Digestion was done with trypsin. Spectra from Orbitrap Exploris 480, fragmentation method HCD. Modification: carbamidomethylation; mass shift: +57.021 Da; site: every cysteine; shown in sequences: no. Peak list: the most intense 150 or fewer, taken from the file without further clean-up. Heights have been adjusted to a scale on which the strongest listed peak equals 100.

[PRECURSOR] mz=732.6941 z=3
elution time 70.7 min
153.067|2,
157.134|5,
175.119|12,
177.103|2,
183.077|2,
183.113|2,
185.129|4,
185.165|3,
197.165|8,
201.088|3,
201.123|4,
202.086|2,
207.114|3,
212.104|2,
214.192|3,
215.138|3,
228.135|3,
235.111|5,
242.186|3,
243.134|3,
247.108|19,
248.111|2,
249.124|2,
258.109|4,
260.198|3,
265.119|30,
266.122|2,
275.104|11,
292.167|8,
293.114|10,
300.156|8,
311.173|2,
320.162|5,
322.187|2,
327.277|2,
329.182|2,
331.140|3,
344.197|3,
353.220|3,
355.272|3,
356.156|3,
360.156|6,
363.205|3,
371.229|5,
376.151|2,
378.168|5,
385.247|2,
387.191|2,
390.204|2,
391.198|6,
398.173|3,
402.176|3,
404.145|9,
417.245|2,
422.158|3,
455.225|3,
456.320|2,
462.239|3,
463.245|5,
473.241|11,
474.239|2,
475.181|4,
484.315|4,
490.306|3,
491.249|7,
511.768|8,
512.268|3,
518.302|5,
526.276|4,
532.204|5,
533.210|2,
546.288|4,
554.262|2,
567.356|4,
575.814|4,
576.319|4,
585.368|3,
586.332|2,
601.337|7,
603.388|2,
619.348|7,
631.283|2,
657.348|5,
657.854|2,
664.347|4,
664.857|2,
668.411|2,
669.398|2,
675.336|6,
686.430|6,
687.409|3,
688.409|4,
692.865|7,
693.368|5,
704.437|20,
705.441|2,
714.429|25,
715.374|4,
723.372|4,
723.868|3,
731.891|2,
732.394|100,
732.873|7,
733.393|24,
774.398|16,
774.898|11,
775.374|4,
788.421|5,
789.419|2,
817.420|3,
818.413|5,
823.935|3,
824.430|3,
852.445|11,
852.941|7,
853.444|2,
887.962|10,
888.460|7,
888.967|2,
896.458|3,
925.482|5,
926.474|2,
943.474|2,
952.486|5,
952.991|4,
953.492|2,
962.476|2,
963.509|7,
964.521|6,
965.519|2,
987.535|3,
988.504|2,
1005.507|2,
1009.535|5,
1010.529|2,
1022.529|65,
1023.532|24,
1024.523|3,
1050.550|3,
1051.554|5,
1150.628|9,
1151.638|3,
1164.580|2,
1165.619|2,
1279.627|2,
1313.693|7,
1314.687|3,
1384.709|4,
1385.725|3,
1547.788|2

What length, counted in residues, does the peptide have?
It contains 18 residues.

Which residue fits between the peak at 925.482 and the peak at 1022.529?
The gap amounts to 97.047; the matching residue is proline (P) at residue mass 97.053.

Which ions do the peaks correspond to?
1022.529 [y(8)] | 265.119 [a(2)] | 1023.532 [y(8)+i] | 774.398 [y(12)^2] | 175.119 [y(1)] | 852.445 [y(14)^2] | 774.898 [y(12)^2+i] | 275.104 [b(2)-18] | 887.962 [y(15)^2] | 293.114 [b(2)] | 404.145 [b(3)-18] | 1150.628 [y(9)] | 511.768 [y(8)^2] | 292.167 [int YK] | 852.941 [y(14)^2+i] | 888.460 [y(15)^2+i] | 1313.693 [y(10)] | 692.865 [y(11)^2] | 675.336 [y(5)] | 391.198 [int AGVY] | 532.204 [b(5)-18] | 952.486 [y(16)^2] | 463.245 [y(7)^2] | 925.482 [y(7)] | 693.368 [y(11)^2+i] | 657.348 [y(10)^2] | 788.421 [y(6)] | 320.162 [int GVY] | 575.814 [y(9)^2] | 952.991 [y(16)^2+i] | 1384.709 [y(11)] | 526.276 [int YKPH] | 475.181 [b(4)-18] | 576.319 [y(9)^2+i] | 546.288 [y(4)] | 258.109 [int EAG] | 1314.687 [y(10)+i] | 1151.638 [y(9)+i] | 228.135 [int AGV] | 512.268 [y(8)^2+i] | 422.158 [b(3)] | 201.088 [int EA] | 243.134 [int IE] | 823.935 [y(13)^2] | 215.138 [int IE-28] | 824.430 [y(13)^2+i] | 398.173 [int YAY] | 363.205 [int AYK] | 266.122 [a(2)+i] | 1547.788 [y(12)] | 417.245 [y(3)] | 183.077 [int EA-18] | 853.444 [y(14)^2+2i] | 943.474 [y(16)-18^2] | 657.854 [y(10)^2+i] | 1005.507 [y(8)-17] | 888.967 [y(15)^2+2i] | 533.210 [b(5)-18+i] | 631.283 [b(6)-18] | 953.492 [y(16)^2+2i] | 789.419 [y(6)+i]

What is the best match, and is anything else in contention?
{"EYEAGVYAYKPHIEELER": "99%"}

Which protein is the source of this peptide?
Alpha-actinin, sarcomeric (A0A8R2HQU5), residues 706 to 723; the same sequence is also encoded elsewhere (other genes: 2).

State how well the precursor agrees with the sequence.
Calc. m/z 732.6918, error +3.2 ppm.

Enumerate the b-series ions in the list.
b2 and b3.

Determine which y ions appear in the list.
y1, y3, y4, y5, y6, y7, y8, y9, y10, y11, y12, y13, y14, y15 and y16.